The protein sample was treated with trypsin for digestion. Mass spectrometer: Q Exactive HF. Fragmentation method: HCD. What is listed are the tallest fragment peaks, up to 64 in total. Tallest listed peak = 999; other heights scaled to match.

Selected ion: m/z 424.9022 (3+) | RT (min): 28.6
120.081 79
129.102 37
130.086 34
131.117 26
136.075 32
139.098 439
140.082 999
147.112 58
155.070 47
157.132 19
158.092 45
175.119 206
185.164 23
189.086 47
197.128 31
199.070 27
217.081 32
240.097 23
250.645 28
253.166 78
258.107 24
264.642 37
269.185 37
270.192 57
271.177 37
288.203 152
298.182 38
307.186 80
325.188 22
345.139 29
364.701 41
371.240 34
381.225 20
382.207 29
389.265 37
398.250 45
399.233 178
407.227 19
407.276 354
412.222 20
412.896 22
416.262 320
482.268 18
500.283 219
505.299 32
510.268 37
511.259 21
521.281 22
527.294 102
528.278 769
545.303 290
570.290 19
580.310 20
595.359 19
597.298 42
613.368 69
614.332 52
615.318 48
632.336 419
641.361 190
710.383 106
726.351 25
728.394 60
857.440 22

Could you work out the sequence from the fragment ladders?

The precursor sits at m/z 424.9022 with charge 3+, so the neutral mass is 1271.685 Da.

Series: y; read from: C-terminus; start: water plus a proton (19.018):
y1 175.119: +156.101 = R
y2 288.203: +113.084 = L/I
y3 416.262: +128.059 = Q
y4 545.303: +129.041 = E
y5 632.336: +87.033 = S
The gap from the last y ion to the whole peptide (MH+) is 640.36, which corresponds to an unread stretch

The b ladder begins at 1.007 (a proton) and is read from the N-terminus:
b2 270.192: +269.185 = tentatively L/I + R, order unknown
b3 399.233: +129.041 = E
b4 528.278: +129.045 = E
b5 641.361: +113.083 = L/I
b6 728.394: +87.033 = S
b7 857.440: +129.046 = E
Spacing between the final b ion and MH+ minus water: 397.24 = an unread stretch

Partial sequence: [269.185 Da]EELSEQLR. Any L could be I.

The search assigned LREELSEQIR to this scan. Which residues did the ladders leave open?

- LR: calculated 269.185, observed 269.185
Peptide mass: 1271.683 Da (calculated).

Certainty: secure, 99%
Fragment matches: 528.278 [b4]; 632.336 [y5]; 416.262 [y3]; 545.303 [y4]; 500.283 [a4]; 175.119 [y1]; 641.361 [b5]; 399.233 [b3]; 288.203 [y2]; 710.383 [b6-H2O]; 527.294 [y4-H2O]; 253.166 [b2-NH3]; 613.368 [a5]; 728.394 [b6]; 270.192 [b2]; 189.086 [int. SE-CO]; 158.092 [y1-NH3]; 398.250 [y3-H2O]; 364.701 [b6 2+]; 264.642 [b4 2+]; 510.268 [b4-H2O]; 271.177 [y2-NH3]; 371.240 [a3]; 217.081 [int. SE]; 345.139 [int. SEQ]; 382.207 [b3-NH3]; 199.070 [int. SE-H2O]; 258.107 [int. EQ]; 240.097 [int. EQ-H2O]; 857.440 [b7]; 381.225 [b3-H2O]; 580.310 [y9 2+]